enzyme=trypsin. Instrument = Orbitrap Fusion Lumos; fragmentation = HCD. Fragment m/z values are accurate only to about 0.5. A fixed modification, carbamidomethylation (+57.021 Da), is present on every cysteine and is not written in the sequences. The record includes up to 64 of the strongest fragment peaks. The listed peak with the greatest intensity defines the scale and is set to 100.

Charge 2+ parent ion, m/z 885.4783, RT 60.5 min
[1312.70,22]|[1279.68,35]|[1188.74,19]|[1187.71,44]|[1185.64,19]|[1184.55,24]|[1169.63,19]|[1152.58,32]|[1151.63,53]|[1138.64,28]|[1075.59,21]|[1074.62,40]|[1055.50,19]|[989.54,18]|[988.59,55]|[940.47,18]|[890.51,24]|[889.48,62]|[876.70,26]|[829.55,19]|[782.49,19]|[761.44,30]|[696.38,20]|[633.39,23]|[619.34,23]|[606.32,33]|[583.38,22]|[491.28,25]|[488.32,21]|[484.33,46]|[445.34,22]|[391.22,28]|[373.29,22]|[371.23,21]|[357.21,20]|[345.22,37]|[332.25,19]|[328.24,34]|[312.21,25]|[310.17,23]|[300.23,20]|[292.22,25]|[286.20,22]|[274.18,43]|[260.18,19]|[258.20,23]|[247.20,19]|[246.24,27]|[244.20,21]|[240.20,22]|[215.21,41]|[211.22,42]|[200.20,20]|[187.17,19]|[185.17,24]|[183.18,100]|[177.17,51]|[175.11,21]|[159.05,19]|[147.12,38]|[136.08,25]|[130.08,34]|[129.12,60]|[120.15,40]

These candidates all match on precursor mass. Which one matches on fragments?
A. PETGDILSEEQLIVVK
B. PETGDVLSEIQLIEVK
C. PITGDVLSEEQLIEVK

C, sequence PITGDVLSEEQLIEVK. The counts of b and y ions that match are 5 for A, 5 for B and 11 for C.

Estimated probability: 0.99
Ion assignments: 147.12 y1 | 246.24 y2 | 488.32 y4 | 1074.62 y9 | 1187.71 y10 | 211.22 b2 | 312.21 b3 | 484.33 b5 | 583.38 b6 | 696.38 b7 | 1169.63 b11 | 129.12 y1-H2O | 357.21 y3-H2O | 1151.63 b11-H2O | 183.18 a2 | 876.70 parent-H2O^2+ | 1075.59 y9 M+1 | 1152.58 b11-H2O M+1 | 1188.74 y10 M+1